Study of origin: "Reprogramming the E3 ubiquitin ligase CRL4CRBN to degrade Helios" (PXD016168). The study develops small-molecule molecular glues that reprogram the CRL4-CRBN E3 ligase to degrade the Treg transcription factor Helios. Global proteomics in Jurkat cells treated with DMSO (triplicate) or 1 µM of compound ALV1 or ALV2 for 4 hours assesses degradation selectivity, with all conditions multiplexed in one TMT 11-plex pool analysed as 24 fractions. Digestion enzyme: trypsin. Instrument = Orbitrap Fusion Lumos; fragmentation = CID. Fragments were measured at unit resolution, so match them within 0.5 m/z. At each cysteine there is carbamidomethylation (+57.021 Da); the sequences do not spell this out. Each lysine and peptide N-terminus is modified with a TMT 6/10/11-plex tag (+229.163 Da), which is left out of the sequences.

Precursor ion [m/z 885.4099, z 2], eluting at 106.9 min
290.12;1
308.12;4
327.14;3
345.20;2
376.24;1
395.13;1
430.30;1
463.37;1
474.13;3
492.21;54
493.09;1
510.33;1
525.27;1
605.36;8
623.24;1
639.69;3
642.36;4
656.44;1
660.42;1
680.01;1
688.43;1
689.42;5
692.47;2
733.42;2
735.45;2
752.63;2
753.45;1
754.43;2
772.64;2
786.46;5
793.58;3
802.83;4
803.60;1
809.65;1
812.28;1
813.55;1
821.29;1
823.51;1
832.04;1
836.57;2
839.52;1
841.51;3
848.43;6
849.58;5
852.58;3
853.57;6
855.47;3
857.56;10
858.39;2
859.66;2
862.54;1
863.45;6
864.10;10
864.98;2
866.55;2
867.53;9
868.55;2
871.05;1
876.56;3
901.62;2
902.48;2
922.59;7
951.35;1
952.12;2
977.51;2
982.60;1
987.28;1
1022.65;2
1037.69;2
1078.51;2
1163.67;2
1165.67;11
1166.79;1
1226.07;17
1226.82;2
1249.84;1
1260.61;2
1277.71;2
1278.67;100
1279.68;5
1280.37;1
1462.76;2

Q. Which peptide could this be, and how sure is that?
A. YADLTEDQLPSCE
Estimated confidence: 99%

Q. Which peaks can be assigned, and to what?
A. y2 308.12 | y4 492.21 | y4+i 493.09 | y5 605.36 | b4 692.47 | b5 793.58 | y7 848.43 | precursor-H2O^2 876.56 | b6 922.59 | b7 1037.69 | y9 1078.51 | b8 1165.67 | b8+i 1166.79 | b9 1278.67 | b9+i 1279.68

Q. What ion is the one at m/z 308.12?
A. mz=308.12; ion=y2; description=the last 2 residues (CE), charge 1+

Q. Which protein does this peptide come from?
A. Phosphoglycerate mutase 1 (PGAM1, P18669), residues 142 to 154.

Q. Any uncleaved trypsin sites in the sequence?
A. No missed cleavages.

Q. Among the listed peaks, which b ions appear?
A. b4, b5, b6, b7, b8 and b9.